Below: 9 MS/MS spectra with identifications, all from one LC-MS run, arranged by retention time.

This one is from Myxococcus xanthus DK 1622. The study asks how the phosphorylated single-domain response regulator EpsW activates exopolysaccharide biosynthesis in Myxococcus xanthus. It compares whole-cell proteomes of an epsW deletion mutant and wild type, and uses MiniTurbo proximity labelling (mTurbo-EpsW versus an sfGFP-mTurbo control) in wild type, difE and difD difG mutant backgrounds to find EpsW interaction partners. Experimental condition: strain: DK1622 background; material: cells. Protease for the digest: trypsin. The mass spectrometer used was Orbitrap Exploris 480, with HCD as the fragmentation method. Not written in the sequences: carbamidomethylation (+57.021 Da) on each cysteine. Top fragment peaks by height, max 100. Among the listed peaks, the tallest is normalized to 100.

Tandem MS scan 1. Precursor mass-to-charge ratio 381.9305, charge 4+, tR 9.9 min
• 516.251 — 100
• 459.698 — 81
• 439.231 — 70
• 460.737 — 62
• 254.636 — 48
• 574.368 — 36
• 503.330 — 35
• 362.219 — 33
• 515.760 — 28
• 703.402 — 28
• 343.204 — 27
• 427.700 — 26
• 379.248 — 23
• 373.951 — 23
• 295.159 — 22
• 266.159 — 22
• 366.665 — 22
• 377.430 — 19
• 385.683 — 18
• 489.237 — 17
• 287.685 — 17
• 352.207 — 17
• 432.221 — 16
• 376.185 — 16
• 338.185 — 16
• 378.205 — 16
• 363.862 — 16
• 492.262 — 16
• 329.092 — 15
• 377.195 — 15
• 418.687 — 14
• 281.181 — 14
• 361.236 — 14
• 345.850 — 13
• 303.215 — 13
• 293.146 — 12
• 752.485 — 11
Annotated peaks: 338.19 y2, 439.23 y3, 293.15 b5 2+, 366.67 b6 2+, 459.70 b8 2+, 492.26 y4-H2O, 295.16 y5-H2O 2+, 377.43 p-H2O 4+
Possible identities: {"FRGHSM[Oxidation]ADPATYR": 0.90}
Backbone bonds with an ion: 5 of 12
Taxon: Myxococcus xanthus

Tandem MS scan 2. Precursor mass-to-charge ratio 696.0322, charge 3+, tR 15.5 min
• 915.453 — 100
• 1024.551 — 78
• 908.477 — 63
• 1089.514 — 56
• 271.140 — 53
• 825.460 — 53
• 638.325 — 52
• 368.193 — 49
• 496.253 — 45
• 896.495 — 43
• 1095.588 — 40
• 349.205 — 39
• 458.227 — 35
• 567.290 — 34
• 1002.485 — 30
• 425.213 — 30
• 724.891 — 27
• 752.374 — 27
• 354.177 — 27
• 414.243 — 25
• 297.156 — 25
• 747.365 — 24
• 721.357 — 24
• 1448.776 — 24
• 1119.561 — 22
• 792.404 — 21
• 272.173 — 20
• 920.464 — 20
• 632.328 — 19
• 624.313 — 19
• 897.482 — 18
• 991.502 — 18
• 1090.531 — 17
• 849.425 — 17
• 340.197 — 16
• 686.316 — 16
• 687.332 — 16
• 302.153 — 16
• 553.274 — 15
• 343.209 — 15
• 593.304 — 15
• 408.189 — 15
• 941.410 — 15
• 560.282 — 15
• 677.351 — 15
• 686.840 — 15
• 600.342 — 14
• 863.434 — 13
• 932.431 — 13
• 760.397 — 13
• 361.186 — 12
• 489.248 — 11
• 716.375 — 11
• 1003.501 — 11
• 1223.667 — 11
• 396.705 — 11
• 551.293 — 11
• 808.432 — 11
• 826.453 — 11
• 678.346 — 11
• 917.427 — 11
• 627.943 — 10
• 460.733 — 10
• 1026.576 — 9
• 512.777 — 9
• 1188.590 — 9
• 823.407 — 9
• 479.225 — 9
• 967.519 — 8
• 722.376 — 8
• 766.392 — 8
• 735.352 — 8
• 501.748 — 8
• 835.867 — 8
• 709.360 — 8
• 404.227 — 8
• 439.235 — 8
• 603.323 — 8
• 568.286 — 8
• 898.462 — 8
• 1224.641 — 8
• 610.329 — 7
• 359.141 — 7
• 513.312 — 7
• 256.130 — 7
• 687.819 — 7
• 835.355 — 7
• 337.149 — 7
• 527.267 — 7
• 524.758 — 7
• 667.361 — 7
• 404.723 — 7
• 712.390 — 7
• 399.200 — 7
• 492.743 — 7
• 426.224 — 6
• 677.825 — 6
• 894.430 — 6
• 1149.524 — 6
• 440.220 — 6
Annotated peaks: 272.17 y2, 343.21 y3, 414.24 y4, 513.31 y5, 600.34 y6, 349.21 y7 2+, 825.46 y8, 896.50 y9, 967.52 y10, 1024.55 y11, 512.78 y11 2+, 1095.59 y12, 1223.67 y13, 1448.78 y15, 724.89 y15 2+, 760.40 y16 2+, 908.48 y20 2+, 271.14 b3, 368.19 b4, 425.21 b5, 496.25 b6, 567.29 b7, 638.33 b8, 863.43 b10, 991.50 b11, 1119.56 b13, 340.20 y7-H2O 2+, 808.43 y8-NH3, 404.23 y8-H2O 2+, 404.72 y8-NH3 2+, 603.32 y13-H2O 2+, 667.36 y14-H2O 2+, 716.38 y15-NH3 2+, 408.19 b5-NH3, 479.23 b6-NH3, 610.33 a8, 297.16 int AQP, 354.18 int PQQ, 553.27 int PQQAGA
Possible identities: {"AAQPGAAAPQQAGAAQPSVAAPR": 0.99}
Backbone bonds with an ion: 18 of 22
Taxon: Myxococcus xanthus

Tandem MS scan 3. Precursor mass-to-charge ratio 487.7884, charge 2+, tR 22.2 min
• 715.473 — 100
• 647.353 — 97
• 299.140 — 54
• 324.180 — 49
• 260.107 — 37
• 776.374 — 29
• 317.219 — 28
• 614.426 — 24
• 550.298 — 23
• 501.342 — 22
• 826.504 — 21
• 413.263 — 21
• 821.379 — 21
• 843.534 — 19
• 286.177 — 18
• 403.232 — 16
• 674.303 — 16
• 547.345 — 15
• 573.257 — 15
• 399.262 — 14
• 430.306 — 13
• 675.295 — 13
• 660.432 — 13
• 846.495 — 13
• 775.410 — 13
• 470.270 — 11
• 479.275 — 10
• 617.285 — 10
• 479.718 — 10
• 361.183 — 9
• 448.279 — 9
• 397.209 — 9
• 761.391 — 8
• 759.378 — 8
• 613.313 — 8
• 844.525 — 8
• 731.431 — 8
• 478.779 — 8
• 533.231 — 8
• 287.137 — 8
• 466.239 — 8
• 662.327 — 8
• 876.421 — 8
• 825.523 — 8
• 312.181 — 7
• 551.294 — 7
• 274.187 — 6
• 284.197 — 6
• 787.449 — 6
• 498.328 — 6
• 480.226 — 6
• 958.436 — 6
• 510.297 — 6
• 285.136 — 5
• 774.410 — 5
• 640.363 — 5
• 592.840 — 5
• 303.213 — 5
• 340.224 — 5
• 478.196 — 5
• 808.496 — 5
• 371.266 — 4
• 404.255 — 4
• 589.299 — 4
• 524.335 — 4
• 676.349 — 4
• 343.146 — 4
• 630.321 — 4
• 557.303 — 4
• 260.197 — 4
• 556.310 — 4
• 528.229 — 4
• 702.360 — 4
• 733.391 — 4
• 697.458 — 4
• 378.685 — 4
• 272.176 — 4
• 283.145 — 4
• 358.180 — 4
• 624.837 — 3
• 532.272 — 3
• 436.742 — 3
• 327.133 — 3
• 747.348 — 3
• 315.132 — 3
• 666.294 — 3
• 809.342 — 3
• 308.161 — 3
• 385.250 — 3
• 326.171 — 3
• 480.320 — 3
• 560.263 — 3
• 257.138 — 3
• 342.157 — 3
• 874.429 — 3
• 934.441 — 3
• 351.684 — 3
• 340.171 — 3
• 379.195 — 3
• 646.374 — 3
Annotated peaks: 317.22 y3, 430.31 y4, 501.34 y5, 614.43 y6, 715.47 y7, 843.53 y8, 260.11 b2, 697.46 y7-H2O, 825.52 y8-H2O, 826.50 y8-NH3, 413.26 y8-H2O 2+, 343.15 b3-H2O, 479.28 p-NH3 2+, 284.20 int AIV, 286.18 int TLA, 399.26 int TLAI
Possible identities: {"MQTLAIVAK": 0.99}
Backbone bonds with an ion: 6 of 8
Taxon: Myxococcus xanthus

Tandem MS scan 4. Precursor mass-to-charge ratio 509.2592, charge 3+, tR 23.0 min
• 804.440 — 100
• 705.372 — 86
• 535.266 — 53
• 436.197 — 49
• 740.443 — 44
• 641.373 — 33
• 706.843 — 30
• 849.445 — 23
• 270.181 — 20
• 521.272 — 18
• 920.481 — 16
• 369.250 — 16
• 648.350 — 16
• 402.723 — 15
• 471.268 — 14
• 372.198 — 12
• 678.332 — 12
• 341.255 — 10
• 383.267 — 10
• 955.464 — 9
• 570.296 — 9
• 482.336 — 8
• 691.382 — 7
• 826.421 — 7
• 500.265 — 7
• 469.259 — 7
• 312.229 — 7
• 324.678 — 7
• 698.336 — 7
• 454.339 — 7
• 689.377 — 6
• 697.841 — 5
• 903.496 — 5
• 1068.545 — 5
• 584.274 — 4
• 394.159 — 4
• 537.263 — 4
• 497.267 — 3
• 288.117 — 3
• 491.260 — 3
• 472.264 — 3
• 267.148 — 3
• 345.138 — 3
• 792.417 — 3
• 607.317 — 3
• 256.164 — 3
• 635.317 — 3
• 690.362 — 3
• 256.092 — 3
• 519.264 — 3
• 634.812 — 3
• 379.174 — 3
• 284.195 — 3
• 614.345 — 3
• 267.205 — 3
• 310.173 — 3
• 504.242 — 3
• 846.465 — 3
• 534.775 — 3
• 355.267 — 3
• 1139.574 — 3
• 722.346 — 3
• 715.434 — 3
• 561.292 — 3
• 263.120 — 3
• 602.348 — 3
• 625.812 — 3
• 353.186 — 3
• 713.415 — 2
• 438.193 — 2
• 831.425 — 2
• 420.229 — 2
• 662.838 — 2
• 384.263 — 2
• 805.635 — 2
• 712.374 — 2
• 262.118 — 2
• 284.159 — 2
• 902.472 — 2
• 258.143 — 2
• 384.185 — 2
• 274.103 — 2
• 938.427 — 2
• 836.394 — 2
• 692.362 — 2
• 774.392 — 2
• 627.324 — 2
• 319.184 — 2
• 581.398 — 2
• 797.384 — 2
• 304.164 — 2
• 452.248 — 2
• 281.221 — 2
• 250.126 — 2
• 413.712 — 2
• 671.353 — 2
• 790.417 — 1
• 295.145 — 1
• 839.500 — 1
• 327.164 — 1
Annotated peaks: 469.26 y3, 584.27 y4, 712.37 y5, 826.42 y6, 413.71 y6 2+, 955.46 y7, 1068.55 y8, 534.78 y8 2+, 1139.57 y9, 570.30 y9 2+, 634.81 y10 2+, 678.33 y11 2+, 706.84 y12 2+, 258.14 b3, 938.43 y7-NH3, 561.29 y9-H2O 2+, 625.81 y10-H2O 2+, 697.84 y12-H2O 2+, 698.34 y12-NH3 2+, 635.32 y10 2+ isotope
Possible identities: {"LGSEALENKDFFR": 0.90}
Backbone bonds with an ion: 10 of 12
Taxon: Myxococcus xanthus
Likely co-fragmented peptide: LVVGLVGM[Oxidation]GR [z=2] - 312.23 b3, 369.25 b4, 379.17 y3, 436.20 y4, 482.34 b5, 535.27 y5, 581.40 b6, 648.35 y6, 705.37 y7, 804.44 y8

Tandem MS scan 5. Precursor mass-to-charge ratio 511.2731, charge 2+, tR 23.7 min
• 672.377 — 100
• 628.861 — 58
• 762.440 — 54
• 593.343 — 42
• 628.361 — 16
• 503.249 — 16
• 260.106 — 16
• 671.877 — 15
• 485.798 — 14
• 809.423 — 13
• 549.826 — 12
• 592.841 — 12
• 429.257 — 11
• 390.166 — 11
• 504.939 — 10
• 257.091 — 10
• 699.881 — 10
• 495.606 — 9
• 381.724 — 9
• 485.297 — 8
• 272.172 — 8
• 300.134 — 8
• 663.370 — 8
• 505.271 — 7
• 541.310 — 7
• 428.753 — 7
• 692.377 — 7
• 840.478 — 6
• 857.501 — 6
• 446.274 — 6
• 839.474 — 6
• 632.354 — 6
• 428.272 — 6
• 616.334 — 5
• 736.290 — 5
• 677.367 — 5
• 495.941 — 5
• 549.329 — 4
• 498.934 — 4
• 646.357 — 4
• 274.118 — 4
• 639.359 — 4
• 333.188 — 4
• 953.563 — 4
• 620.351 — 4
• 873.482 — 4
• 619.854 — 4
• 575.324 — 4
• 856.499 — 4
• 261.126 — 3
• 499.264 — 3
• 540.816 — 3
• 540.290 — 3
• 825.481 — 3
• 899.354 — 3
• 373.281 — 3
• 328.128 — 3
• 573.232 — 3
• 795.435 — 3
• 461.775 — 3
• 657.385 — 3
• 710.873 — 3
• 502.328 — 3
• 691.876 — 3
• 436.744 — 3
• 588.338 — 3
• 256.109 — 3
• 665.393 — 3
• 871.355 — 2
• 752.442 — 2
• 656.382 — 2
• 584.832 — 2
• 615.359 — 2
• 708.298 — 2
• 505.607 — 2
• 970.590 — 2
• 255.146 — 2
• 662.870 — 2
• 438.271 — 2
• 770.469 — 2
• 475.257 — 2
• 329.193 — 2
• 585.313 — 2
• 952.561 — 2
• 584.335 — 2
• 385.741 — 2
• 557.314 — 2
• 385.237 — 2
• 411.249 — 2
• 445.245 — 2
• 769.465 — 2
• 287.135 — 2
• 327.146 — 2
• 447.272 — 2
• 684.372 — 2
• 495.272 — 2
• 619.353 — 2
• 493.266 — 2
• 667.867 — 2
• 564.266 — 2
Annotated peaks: 373.28 y3, 502.33 y4, 665.39 y5, 762.44 y6, 381.72 y6 2+, 260.11 b2, 485.30 y4-NH3, 436.74 y7-H2O 2+
Possible identities: {"MQPYELIK": 0.90}
Backbone bonds with an ion: 4 of 7
Taxon: Myxococcus xanthus
Likely co-fragmented peptide: WSASQLSLVERPR [z=3] - 272.17 y2, 274.12 b2, 428.27 y3, 557.31 y4, 656.38 y5, 769.47 y6, 856.50 y7

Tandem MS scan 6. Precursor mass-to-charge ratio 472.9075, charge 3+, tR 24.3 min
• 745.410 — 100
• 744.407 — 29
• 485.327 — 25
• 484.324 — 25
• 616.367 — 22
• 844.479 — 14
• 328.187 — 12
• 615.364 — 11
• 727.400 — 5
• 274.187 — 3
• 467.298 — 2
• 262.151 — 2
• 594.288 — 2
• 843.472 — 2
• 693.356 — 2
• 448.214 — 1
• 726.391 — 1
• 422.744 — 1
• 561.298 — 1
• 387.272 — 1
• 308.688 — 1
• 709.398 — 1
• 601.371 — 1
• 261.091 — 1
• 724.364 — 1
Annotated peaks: 262.15 y2, 448.21 y4, 561.30 y5, 724.36 y6, 594.29 b5, 693.36 b6
Possible identities: {"HEVDLVYLADSR": 0.90}
Backbone bonds with an ion: 5 of 11
Taxon: Myxococcus xanthus
Likely co-fragmented peptide: VVEMPLVR [z=2] - 274.19 y2, 328.19 b3, 387.27 y3, 484.32 y4, 615.36 y5, 744.41 y6, 843.47 y7

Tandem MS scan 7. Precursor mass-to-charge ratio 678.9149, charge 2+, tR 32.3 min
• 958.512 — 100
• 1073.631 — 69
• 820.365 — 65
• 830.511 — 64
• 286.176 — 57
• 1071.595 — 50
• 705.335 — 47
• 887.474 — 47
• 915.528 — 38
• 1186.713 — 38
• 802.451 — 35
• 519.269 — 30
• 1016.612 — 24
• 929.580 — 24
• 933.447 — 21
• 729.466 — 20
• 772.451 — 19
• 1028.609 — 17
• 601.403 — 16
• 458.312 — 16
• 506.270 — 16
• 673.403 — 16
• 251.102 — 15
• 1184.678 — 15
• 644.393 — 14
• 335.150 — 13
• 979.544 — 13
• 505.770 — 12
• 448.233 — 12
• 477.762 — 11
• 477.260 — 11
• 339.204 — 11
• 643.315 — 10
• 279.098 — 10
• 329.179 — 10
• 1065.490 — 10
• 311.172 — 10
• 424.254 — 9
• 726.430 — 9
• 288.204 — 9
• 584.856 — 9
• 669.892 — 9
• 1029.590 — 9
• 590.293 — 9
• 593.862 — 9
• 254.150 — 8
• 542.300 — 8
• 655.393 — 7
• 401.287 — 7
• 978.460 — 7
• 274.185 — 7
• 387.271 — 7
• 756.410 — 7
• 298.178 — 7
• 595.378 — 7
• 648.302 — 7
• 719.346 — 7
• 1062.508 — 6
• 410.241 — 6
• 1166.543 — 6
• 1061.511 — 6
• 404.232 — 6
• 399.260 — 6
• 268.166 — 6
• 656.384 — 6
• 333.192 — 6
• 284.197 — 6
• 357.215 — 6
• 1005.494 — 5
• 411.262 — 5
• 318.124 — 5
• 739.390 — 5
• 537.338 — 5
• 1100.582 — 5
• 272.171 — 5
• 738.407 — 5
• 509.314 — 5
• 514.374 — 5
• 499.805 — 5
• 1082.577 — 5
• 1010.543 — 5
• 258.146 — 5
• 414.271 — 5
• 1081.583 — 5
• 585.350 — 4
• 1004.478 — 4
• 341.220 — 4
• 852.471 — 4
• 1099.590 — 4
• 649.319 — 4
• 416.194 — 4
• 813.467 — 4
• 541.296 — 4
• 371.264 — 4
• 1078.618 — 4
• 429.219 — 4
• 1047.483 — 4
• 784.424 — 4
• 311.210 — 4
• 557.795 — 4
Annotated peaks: 288.20 y2, 401.29 y3, 514.37 y4, 601.40 y5, 729.47 y6, 830.51 y7, 929.58 y8, 1016.61 y9, 1073.63 y10, 1186.71 y11, 593.86 y11 2+, 284.20 b3, 341.22 b4, 499.81 y9-H2O 2+, 584.86 y11-H2O 2+, 585.35 y11-NH3 2+, 410.24 b5-H2O, 509.31 b6-H2O, 738.41 b8-H2O, 739.39 b8-NH3, 258.15 int LGS, 357.22 int VLGS
Possible identities: {"AVLGSVTQSLLLR": 0.99}
Backbone bonds with an ion: 10 of 12
Taxon: Myxococcus xanthus
Likely co-fragmented peptide: MPTVLLASGTGALDGEALCR [z=3] - 335.15 y2, 429.22 b4, 448.23 y3, 519.27 y4, 542.30 b5, 705.34 y6, 820.37 y7, 933.45 y8, 1061.51 y10, 1099.59 b12

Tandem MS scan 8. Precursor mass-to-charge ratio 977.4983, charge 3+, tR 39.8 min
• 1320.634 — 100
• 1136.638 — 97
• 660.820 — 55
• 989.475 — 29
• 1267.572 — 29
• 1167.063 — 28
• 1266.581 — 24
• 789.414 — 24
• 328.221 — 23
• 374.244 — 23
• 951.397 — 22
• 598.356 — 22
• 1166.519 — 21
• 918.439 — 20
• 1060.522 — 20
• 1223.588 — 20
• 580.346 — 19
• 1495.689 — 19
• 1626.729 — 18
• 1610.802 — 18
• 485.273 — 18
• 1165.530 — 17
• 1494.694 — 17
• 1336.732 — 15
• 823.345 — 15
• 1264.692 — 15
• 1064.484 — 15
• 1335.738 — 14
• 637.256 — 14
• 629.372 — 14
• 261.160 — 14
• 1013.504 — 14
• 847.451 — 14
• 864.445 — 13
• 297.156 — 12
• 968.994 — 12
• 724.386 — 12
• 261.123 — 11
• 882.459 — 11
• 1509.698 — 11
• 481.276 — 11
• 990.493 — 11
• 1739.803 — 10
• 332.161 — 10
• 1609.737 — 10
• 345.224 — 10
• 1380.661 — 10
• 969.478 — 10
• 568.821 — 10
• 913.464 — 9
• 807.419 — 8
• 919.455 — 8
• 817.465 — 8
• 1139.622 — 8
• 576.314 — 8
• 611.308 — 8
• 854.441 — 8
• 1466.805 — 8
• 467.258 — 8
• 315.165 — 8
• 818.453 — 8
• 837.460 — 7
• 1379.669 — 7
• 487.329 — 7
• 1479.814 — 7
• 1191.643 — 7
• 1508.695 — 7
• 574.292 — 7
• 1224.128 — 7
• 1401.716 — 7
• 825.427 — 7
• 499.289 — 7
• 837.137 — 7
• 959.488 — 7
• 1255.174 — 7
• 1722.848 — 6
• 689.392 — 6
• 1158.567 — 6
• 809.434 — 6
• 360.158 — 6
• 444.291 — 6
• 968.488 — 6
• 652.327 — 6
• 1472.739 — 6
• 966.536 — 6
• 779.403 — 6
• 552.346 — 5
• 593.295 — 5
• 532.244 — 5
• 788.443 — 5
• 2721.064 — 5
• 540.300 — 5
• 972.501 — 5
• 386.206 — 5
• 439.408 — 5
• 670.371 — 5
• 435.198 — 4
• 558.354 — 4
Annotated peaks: 345.22 y3, 444.29 y4, 629.37 y6, 789.41 y7, 918.44 y8, 989.48 y9, 1060.52 y10, 1223.59 y11, 1320.63 y12, 660.82 y12 2+, 1508.70 y14, 1609.74 y15, 1722.85 y16, 1167.06 y22 2+, 315.17 b4, 485.27 b6, 598.36 b7, 966.54 b11, 1479.81 b16, 1158.57 y22-NH3 2+, 297.16 b4-H2O, 467.26 b6-H2O, 580.35 b7-H2O, 332.16 int PYA, 540.30 int PSELL, 1509.70 y14 isotope
Possible identities: {"GGTVVALPSPSELLTGMPYAAECGQVVAR": 0.99}
Backbone bonds with an ion: 17 of 28
Taxon: Myxococcus xanthus
Likely co-fragmented peptide: TLLMDLTTLQWSDEMR [z=2] - 328.22 b3, 435.20 y3, 574.29 b5, 637.26 y5, 951.40 y7, 1064.48 y8, 1165.53 y9, 1266.58 y10, 1494.69 y12

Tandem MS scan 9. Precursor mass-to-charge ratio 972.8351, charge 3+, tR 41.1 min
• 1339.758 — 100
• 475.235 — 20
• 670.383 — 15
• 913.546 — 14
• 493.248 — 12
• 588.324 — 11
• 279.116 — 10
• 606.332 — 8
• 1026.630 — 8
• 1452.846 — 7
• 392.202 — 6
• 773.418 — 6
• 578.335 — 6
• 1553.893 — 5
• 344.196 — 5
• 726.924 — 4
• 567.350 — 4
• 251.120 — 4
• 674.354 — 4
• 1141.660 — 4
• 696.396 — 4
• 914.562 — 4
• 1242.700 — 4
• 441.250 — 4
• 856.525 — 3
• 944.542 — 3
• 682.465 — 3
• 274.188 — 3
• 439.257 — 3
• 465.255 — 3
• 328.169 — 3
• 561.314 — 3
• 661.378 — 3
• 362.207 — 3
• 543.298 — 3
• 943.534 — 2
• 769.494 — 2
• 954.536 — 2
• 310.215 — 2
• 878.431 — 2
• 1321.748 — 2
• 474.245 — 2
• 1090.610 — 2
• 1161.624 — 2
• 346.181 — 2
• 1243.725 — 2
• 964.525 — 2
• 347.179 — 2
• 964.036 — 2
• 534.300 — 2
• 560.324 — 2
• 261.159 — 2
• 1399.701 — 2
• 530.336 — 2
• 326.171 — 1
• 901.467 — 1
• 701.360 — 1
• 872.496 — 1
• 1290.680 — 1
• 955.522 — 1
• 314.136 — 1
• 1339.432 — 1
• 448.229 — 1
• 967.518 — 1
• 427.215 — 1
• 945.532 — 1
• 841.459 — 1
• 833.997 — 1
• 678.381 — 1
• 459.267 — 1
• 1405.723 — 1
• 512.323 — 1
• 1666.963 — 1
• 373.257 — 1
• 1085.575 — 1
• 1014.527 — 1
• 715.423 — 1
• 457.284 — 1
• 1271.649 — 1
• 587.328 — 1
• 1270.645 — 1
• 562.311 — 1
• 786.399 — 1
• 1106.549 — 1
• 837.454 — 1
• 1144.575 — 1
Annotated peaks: 474.25 y4, 587.33 y5, 674.35 y6, 773.42 y7, 872.50 y8, 943.53 y9, 1090.61 y10, 1161.62 y11, 1290.68 y12, 1270.65 b12, 1399.70 b13, 878.43 b16 2+, 1271.65 b12 isotope
Possible identities: {"KQGISAGDVDLWEINEAFAVVSIANNR": 0.90}
Backbone bonds with an ion: 11 of 26
Taxon: Myxococcus xanthus
Likely co-fragmented peptide: FMLTLPTDLGSSPVLVVR [z=2] - 274.19 y2, 279.12 b2, 373.26 y3, 392.20 b3, 493.25 b4, 606.33 b5, 682.47 y6, 769.49 y7, 856.53 y8, 913.55 y9, 1026.63 y10, 1141.66 y11, 1242.70 y12, 1339.76 y13, 1452.85 y14, 1553.89 y15